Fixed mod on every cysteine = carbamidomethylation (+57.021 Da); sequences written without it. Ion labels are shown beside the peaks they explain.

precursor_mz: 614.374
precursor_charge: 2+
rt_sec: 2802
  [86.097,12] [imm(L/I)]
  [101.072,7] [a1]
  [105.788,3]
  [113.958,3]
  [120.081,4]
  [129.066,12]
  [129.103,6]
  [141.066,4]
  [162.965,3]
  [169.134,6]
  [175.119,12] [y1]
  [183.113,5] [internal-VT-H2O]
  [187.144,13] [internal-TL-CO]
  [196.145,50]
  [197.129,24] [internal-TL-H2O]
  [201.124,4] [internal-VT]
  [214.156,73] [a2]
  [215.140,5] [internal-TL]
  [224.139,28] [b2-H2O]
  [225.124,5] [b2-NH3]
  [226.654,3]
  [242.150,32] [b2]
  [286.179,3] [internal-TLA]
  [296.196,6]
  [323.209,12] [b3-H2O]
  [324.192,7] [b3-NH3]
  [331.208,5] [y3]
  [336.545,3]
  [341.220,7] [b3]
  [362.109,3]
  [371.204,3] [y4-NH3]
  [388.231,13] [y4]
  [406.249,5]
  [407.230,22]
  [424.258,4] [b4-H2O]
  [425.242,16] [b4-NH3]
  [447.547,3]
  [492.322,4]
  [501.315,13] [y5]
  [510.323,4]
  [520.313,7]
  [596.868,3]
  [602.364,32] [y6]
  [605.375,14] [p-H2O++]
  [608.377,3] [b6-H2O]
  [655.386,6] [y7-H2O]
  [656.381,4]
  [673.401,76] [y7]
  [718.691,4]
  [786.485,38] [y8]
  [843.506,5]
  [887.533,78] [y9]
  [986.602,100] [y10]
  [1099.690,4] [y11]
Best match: QIVTLATIGGVR, probability 99%
Mods: none
Molecular formula: C54H98N16O16
Cleavages seen: 10 of 11
Protein match: Phosducin domain-containing protein (FUG_LOCUS72985, A0A2H3GGY0)
Protein positions: 187-198
Species: Gibberella zeae
Precursor neutral mass: 1226.733 Da
Order taken from the database: G10-V11

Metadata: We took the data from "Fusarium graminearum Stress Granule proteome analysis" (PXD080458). The sample was taken from Fusarium graminearum. Conditions of this sample: extract: stress granule-enriched fraction. Digestion was done with trypsin. MS used: Q Exactive.